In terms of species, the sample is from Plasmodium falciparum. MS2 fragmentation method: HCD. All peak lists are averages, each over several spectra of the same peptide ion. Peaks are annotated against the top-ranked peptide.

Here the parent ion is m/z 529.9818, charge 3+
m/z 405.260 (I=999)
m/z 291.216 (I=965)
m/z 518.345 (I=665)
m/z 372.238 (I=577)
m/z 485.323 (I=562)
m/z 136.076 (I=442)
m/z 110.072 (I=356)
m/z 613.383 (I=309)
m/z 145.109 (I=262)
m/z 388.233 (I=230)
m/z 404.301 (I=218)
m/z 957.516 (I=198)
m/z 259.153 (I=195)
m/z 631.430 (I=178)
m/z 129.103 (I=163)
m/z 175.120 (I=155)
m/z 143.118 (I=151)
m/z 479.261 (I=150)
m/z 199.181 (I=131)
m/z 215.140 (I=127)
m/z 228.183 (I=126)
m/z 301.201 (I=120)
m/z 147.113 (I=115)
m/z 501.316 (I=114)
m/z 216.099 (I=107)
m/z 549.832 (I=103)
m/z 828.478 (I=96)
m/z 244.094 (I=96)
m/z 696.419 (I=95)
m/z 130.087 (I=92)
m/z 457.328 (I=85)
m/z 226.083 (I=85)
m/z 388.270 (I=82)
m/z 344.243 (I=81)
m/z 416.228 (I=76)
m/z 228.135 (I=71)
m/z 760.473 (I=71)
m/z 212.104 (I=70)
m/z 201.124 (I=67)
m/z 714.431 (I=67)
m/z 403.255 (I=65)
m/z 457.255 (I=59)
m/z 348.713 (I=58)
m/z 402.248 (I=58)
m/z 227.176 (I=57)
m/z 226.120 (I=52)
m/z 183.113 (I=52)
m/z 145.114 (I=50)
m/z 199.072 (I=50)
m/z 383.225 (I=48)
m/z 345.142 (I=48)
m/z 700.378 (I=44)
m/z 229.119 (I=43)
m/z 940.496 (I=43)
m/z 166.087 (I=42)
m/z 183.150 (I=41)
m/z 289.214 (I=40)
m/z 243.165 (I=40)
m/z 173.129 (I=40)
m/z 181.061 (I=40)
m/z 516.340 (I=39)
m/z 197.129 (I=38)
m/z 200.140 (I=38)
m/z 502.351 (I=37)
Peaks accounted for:
y1 291.216
y2 405.260
y3 518.345
y4 631.430
y5 760.473
b1 259.153
b2 372.238
b3 485.323
b4 613.383
b5 714.431
b6 828.478
b7 957.516
y2-NH3 388.233
y3-NH3 501.316
b5-H2O 696.419
b7-NH3 940.496
a2 344.243
a3 457.328
internal II-CO 199.181
internal IN-CO 200.140
internal TN 216.099
internal NE-H2O 226.083
internal II 227.176
internal IN 228.135
internal NE 244.094
internal TNE 345.142
whole tag 145.109
Candidates, best first:
1. [iTRAQ4plex]-NIIQTNELINK[iTRAQ4plex]	very high
Modifications: an iTRAQ 4-plex tag on the N-terminus and an iTRAQ 4-plex tag on K11
Elemental formula: C64[13C]6H122N18[15N]2O21
Monoisotopic mass: 1586.9235 Da
Share of listed intensity explained: 64%
Cleavages seen: 10 of 10
Order not fixed by the main ion series: none